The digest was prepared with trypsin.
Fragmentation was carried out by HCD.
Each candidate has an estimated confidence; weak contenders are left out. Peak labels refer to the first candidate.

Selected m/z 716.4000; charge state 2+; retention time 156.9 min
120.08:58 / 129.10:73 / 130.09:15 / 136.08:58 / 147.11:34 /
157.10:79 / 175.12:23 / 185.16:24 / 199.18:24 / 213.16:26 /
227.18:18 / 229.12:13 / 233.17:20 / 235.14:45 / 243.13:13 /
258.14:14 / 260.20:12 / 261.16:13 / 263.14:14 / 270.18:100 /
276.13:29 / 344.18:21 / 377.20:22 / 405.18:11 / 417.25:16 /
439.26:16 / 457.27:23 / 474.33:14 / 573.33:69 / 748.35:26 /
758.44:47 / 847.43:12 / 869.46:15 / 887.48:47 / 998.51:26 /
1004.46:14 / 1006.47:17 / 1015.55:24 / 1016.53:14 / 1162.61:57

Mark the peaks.
b(2) at 270.18, b(1) at 157.10, a(1) at 129.10, y(5) at 573.33, immonium F at 120.08, y(10) at 1162.61, y(7) at 758.44, y(8) at 887.48, y(1) at 147.11, int. FQ at 276.13, y(9)-NH3 at 998.51, y(9) at 1015.55, y(3) at 377.20, int. IF-CO at 233.17, b(3) at 417.25, y(1)-NH3 at 130.09, y(8)-H2O at 869.46, y(2)-H2O at 258.14, int. IF at 261.16, int. FQE at 405.18

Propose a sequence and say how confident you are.
[+43.0058]-LIFQEGKPVTEK (0.99)

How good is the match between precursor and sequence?
Expected m/z 716.3957; deviation +5.9 ppm.

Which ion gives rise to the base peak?
The ion observed at m/z 270.18 is b(2). It represents the first 2 residues (LI), charge 1+.